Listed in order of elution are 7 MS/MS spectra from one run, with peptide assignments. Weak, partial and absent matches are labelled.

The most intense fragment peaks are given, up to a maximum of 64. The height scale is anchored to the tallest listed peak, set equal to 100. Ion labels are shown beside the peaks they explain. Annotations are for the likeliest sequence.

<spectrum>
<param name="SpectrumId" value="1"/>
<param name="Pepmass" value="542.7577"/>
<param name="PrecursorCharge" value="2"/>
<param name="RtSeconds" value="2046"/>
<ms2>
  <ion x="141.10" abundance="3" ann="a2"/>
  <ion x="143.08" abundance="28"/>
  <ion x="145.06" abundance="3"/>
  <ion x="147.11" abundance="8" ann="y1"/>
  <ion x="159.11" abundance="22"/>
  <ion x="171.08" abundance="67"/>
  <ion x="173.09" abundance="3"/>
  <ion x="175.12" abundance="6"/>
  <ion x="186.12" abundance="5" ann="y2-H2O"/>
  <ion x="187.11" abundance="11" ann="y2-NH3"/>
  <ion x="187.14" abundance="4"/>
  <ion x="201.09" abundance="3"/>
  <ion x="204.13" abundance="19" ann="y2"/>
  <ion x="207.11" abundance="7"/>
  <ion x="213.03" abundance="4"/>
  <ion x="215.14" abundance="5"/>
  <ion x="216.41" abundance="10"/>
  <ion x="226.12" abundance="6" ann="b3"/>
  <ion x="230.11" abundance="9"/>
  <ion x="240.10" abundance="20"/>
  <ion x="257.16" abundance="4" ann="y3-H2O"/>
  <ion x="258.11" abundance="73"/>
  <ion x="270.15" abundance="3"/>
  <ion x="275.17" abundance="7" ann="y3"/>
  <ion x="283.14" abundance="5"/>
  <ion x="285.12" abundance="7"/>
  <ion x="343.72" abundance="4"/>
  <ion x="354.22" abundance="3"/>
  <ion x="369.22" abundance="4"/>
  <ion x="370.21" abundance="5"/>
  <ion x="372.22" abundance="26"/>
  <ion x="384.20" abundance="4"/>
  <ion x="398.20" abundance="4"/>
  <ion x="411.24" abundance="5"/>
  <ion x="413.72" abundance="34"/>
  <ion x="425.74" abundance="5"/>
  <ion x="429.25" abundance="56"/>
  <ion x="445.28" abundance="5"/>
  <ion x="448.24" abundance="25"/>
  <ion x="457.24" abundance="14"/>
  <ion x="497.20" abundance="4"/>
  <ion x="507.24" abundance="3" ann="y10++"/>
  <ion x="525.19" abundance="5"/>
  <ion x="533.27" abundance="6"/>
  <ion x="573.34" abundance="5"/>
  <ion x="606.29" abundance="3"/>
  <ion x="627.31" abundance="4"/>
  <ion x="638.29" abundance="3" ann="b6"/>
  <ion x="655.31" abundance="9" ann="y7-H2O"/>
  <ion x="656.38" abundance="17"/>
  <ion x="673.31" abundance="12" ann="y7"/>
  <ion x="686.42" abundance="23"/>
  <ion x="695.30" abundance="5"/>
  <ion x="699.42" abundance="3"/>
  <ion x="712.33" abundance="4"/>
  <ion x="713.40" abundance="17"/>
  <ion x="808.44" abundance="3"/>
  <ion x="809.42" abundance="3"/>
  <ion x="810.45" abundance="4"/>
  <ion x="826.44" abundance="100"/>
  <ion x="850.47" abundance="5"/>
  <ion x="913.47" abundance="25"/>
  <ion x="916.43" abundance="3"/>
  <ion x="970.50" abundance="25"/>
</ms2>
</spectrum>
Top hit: APGWPEDGAGK
P(correct): 90%
Elemental formula: C48H69N13O16; Species: Bos taurus

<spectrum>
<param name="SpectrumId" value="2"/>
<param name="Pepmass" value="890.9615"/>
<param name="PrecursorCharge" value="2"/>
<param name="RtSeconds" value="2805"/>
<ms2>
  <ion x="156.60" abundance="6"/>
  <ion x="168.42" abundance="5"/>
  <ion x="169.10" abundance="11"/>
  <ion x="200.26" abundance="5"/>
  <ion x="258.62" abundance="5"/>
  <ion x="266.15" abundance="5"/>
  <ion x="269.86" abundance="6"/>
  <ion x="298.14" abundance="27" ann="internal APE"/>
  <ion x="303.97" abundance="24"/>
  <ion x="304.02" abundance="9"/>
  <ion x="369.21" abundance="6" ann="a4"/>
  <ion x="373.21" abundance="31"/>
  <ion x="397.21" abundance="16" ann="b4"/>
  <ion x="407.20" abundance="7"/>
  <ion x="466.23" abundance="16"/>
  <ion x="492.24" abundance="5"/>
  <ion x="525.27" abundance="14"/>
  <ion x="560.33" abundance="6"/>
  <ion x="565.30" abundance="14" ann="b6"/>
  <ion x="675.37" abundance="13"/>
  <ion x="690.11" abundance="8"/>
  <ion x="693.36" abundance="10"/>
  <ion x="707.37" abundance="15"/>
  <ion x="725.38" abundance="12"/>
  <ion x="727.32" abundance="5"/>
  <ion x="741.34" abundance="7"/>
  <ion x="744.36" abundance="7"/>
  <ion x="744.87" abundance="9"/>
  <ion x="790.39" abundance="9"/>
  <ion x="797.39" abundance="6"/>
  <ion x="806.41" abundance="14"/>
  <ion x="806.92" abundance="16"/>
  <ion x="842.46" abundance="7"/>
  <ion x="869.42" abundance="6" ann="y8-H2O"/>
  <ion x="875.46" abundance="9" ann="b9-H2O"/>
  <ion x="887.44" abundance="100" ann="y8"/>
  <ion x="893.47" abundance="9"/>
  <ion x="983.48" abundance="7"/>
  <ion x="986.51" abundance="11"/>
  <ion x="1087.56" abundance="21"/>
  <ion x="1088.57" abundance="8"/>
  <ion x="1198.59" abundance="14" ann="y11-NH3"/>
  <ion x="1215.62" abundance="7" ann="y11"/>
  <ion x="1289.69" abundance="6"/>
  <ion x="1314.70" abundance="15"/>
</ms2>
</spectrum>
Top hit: VAPEPATRARDPGETGR picked at isotope +1
P(correct): 35%

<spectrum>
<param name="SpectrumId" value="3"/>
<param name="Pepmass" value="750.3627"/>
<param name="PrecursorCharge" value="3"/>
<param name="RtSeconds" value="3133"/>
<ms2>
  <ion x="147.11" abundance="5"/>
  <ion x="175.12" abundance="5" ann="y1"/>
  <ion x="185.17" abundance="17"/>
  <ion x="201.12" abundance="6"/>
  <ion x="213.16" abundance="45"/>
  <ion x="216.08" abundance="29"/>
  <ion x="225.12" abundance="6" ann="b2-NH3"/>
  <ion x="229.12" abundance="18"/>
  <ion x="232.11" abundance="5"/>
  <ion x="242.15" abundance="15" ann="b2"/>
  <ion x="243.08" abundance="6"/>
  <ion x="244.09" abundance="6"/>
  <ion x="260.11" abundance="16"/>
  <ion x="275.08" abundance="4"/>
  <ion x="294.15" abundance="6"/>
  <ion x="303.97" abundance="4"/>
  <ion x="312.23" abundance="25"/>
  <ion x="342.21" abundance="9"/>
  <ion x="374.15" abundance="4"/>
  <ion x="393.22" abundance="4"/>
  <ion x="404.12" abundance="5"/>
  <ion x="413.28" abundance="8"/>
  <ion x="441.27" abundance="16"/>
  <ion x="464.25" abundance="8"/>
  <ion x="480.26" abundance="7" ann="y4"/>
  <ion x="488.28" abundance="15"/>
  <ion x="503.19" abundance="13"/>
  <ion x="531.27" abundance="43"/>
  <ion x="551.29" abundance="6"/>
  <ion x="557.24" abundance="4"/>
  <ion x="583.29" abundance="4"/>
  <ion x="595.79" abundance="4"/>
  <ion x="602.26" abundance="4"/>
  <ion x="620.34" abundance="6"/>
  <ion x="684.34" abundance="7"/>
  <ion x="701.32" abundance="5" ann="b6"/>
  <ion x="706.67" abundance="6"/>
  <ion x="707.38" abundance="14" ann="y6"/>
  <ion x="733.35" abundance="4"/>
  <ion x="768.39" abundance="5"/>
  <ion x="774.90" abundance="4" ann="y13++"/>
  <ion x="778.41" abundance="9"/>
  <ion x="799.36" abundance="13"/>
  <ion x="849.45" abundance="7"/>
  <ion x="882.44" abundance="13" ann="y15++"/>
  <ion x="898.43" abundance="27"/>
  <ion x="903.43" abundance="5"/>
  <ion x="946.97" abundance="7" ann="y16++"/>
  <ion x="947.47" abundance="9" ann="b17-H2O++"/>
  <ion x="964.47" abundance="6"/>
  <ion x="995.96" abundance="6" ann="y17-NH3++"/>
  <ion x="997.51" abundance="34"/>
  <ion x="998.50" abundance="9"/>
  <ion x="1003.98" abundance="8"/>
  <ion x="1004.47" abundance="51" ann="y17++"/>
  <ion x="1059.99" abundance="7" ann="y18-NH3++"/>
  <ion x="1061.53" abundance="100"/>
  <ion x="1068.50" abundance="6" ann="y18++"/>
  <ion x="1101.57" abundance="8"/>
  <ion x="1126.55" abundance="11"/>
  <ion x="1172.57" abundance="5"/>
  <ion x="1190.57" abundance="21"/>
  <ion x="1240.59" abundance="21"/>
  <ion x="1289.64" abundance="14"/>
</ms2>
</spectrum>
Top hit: LQDETNQRLEAEN(+0.98)NLAAYR
P(correct): 70%
Close rivals: LQDETNQ(+0.98)RLEAENNLAAYR (10%)

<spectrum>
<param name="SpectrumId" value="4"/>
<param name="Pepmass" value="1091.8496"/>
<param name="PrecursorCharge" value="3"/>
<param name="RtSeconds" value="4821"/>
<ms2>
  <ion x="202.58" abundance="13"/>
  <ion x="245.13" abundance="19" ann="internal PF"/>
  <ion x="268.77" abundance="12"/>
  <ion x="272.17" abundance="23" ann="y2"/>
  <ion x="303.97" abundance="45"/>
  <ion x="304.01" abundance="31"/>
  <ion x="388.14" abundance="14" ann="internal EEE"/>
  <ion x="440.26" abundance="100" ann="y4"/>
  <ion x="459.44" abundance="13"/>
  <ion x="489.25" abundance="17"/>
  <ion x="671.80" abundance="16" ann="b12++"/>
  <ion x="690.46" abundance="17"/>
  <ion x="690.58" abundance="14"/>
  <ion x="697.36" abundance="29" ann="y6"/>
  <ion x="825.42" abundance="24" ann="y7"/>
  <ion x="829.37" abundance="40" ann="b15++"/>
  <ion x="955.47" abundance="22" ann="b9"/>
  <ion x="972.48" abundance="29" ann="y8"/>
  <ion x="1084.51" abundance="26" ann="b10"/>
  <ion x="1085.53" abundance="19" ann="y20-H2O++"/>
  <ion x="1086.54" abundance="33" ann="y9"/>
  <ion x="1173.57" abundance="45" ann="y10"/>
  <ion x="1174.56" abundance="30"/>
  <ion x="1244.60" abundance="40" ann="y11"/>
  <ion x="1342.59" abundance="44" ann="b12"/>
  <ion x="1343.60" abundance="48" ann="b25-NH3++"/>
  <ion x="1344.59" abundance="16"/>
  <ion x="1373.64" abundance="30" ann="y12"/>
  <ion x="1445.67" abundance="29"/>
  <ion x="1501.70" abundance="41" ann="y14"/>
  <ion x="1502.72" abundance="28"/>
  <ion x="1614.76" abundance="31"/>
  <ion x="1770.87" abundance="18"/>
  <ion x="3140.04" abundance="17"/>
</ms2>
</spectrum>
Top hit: QRDQGEAGLEEEPFALGAEASNFQQEPAPR picked at isotope +2
P(correct): 90%
Elemental formula: C139H211N41O51; Species: Bos taurus

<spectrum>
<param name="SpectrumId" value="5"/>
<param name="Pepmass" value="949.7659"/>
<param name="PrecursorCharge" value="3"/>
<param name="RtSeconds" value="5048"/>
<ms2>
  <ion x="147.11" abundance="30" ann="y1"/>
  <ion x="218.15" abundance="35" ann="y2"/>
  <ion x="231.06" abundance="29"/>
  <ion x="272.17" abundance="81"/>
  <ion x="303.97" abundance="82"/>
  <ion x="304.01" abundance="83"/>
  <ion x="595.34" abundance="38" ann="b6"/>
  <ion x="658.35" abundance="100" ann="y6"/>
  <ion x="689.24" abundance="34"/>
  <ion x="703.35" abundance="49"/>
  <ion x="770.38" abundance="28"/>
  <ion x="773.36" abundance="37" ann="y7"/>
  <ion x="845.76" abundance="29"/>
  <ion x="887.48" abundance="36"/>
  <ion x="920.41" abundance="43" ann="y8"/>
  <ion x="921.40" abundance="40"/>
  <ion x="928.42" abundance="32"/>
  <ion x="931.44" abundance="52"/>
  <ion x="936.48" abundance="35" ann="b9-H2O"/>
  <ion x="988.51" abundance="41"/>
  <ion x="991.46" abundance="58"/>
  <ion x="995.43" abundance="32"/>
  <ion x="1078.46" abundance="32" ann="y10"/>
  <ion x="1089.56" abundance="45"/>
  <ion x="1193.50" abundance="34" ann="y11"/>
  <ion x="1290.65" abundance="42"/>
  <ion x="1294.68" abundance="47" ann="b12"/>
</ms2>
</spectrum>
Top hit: LGPDVITEEINIDDEDSAM(+15.99)DPEDVAK picked at isotope +1
P(correct): 90%
Elemental formula: C118H188N28O51S; Species: Bos taurus

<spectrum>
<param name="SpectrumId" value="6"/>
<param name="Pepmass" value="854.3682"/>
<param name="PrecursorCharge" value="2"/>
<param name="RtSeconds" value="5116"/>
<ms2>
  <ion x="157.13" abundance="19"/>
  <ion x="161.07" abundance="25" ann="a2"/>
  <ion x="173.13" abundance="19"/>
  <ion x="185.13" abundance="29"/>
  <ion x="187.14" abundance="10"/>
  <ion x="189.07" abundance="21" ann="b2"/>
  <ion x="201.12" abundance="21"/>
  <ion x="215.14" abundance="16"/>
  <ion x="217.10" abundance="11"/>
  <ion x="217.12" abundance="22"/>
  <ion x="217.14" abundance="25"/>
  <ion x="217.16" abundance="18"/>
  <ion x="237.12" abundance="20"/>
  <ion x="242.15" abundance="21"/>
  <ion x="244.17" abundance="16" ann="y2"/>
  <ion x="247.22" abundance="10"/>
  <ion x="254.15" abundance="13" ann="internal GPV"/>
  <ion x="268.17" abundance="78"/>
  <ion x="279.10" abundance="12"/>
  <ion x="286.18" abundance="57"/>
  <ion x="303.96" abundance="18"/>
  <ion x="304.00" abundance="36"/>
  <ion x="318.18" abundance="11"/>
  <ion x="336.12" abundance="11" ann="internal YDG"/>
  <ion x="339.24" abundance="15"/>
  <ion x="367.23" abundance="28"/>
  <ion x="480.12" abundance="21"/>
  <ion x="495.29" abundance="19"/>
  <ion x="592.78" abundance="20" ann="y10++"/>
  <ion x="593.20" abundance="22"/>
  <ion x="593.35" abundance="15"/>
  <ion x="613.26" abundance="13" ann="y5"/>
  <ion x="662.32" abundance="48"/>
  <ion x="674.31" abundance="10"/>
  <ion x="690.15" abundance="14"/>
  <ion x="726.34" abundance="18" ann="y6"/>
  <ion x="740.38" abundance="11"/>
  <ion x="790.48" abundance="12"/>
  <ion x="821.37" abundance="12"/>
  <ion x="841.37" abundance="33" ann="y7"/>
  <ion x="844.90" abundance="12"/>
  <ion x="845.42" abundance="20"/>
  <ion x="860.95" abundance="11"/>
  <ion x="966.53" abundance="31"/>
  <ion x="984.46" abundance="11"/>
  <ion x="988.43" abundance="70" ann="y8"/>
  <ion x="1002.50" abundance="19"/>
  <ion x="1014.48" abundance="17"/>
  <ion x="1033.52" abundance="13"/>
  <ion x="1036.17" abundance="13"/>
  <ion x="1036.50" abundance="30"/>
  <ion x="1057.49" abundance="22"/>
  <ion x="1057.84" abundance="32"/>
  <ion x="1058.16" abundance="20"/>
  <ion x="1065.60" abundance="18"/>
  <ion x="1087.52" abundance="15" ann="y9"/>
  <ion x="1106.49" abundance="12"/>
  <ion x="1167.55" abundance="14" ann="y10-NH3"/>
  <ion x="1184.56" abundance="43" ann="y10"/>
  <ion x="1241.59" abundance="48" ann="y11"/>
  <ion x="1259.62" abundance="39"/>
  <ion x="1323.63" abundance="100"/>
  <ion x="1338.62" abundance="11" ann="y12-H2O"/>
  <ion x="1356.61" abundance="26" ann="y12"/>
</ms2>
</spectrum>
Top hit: GMYDGPVFDLTST(+79.97)PK
P(correct): 75%
Close rivals: GMYDGPVFDLTS(+79.97)TPK (20%); GMYDGPVFDLT(+79.97)STPK (5%)
Species: Bos taurus

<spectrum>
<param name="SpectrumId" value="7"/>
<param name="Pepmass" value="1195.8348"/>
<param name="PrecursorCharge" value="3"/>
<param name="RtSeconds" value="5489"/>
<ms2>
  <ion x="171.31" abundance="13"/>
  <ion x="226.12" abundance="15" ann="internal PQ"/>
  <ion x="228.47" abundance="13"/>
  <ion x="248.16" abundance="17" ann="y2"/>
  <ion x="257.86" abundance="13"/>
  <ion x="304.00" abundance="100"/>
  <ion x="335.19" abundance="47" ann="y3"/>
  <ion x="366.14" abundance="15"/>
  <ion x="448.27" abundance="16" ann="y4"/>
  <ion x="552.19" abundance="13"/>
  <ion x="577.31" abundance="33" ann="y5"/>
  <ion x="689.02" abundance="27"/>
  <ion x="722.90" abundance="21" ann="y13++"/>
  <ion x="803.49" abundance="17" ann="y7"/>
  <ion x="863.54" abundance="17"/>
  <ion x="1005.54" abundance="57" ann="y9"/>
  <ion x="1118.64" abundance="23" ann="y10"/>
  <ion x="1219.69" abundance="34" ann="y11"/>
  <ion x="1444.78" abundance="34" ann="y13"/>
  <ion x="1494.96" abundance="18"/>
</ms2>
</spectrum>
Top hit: EAEGAEEGGAEDEDDDEEM(+15.99)DPQTIDSLIELSTK picked at isotope +2
P(correct): 90%
Elemental formula: C143H223N35O70S; Species: Bos taurus

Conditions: Taxon: Bos taurus. Tissue homogenised with beads, protein extracted and digested with the PreOmics iST kit; peptides in 3% acetonitrile/0.1% formic acid analysed by label-free nanoLC-MS/MS on an M-Class UPLC coupled to a Q Exactive HF-X; MaxQuant/Andromeda search. Sample conditions: material: hypothalamic arcuate nucleus. Protein digestion was performed with trypsin. Dissociation method: HCD.